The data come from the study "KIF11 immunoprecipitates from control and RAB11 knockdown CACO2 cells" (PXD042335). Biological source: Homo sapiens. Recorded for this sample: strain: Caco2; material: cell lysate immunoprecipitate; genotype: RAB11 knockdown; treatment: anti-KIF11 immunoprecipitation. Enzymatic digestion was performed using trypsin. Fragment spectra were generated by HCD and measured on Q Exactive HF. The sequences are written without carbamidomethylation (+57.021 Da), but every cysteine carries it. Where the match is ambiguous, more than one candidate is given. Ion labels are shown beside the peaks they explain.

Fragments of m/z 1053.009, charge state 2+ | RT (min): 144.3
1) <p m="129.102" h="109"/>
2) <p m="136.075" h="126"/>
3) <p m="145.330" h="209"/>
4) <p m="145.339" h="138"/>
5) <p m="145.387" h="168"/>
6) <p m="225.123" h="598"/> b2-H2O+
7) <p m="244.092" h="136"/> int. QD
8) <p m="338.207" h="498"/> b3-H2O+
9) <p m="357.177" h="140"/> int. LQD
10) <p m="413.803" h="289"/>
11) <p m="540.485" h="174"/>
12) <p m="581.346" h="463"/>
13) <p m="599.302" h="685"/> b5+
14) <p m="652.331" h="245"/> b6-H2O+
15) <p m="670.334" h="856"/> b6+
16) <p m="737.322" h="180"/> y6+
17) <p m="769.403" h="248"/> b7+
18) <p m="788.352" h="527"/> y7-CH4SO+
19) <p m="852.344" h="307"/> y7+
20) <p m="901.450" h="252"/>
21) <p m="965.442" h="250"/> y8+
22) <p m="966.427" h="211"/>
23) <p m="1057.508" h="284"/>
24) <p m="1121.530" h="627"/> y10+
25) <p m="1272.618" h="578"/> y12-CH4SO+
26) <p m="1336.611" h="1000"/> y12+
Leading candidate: (+42.01)-LSLQDAVSQGVIDQDM(+15.99)ATR
Match confidence: low, 40%
Next best: none of these - low, 60%
Observed mass: 2104.003 Da